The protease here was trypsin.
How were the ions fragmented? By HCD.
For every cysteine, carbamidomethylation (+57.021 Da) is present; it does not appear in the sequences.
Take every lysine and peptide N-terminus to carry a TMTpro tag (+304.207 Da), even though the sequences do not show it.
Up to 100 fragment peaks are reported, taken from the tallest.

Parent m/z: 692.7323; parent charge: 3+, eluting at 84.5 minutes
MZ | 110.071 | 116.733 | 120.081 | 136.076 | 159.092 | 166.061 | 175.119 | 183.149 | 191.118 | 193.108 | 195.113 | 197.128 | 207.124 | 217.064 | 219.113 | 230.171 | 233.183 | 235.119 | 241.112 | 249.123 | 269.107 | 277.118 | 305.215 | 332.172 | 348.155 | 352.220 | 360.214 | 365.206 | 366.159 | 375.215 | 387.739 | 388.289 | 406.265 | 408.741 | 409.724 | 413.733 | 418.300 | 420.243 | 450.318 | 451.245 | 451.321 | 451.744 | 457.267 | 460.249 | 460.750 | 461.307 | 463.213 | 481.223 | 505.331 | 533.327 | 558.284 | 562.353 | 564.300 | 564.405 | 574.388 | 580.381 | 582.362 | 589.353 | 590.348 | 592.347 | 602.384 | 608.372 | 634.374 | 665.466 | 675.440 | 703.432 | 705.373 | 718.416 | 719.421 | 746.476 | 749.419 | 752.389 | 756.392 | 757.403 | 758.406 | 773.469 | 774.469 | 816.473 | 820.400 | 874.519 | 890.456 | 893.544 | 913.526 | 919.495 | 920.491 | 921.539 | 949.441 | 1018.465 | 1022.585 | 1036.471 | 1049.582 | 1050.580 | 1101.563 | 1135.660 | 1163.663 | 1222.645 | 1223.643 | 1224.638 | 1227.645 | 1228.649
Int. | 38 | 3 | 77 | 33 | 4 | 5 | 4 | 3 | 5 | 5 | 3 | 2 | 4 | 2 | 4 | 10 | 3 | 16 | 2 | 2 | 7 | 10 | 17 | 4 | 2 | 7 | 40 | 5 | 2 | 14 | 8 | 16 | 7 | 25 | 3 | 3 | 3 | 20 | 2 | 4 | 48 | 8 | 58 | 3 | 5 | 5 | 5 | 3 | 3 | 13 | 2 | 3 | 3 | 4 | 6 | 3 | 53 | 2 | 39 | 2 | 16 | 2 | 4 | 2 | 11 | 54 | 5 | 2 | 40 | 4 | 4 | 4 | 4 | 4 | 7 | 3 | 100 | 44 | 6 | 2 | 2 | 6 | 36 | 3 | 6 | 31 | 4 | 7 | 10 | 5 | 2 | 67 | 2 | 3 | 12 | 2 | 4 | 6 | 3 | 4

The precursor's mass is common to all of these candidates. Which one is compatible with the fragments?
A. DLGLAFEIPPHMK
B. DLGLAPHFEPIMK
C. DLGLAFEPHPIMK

A: DLGLAFEIPPHMK. Matched b and y ions: 16 for A, 8 for B and 9 for C.

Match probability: 99%
Ions assigned:
  451.321 y1
  582.362 y2
  719.421 y3
  360.214 y3++
  816.473 y4
  408.741 y4++
  913.526 y5
  457.267 y5++
  420.243 b1
  533.327 b2
  590.348 b3
  703.432 b4
  774.469 b5
  921.539 b6
  1050.580 b7
  1163.663 b8
  505.331 a2
  562.353 a3
  675.440 a4
  746.476 a5
  893.544 a6
  1022.585 a7
  191.118 AF-CO internal
  195.113 PP internal
  207.124 PH-CO internal
  219.113 AF internal
  235.119 PH internal
  241.112 HM-CO internal
  249.123 FE-CO internal
  269.107 HM internal
  277.118 FE internal
  332.172 PPH internal
  348.155 AFE internal
  366.159 PHM internal
  463.213 PPHM internal
  110.071 imm H
  120.081 imm F
  305.215 intact tag